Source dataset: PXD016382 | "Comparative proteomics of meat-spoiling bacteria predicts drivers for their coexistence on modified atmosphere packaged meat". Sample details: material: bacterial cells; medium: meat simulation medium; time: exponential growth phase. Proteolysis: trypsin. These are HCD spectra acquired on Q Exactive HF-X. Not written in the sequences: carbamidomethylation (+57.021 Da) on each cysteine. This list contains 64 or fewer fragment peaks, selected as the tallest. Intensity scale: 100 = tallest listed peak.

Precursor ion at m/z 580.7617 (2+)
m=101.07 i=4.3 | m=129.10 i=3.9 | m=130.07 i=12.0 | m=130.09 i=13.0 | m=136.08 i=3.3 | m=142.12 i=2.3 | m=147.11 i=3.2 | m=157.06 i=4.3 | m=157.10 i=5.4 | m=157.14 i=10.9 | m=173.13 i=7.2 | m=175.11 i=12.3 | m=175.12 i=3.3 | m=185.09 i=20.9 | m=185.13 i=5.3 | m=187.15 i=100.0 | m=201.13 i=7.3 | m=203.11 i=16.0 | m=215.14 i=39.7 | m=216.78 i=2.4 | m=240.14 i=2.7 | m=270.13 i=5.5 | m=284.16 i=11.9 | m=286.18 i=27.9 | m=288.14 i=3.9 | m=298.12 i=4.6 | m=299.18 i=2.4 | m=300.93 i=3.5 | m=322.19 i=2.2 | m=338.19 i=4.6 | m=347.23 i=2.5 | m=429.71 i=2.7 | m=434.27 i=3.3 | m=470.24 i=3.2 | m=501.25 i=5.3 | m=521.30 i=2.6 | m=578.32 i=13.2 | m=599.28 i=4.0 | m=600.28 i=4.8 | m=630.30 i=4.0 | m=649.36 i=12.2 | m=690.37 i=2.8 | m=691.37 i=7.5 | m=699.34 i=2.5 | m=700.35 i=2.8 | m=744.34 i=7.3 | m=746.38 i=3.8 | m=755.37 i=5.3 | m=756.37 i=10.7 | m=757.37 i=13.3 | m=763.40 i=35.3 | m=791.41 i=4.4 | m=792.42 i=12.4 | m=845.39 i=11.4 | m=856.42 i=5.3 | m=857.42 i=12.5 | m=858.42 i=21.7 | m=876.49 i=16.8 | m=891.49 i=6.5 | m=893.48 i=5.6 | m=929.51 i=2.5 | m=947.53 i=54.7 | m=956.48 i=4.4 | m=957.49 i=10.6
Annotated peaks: 136.08 immonium Y; 175.12 y1; 288.14 a2; 298.12 b2-H2O; 338.19 y2; 501.25 y3; 630.30 y4; 744.34 y5; 845.39 y6
Match: EWTNEYYR, probability 90%
Mods: none
Chemical formula: C53H69N13O17
Intensity explained: 7%
Neutral mass: 1159.509 Da
Likely interfering peptide: TIAINAGSSSLK, charge 2, m/z 581.33; its peaks: 147.11 y1; 215.14 b2; 286.18 b3; 347.23 y3; 434.27 y4; 521.30 y5; 578.32 y6; 649.36 y7; 763.40 y8; 876.49 y9; 947.53 y10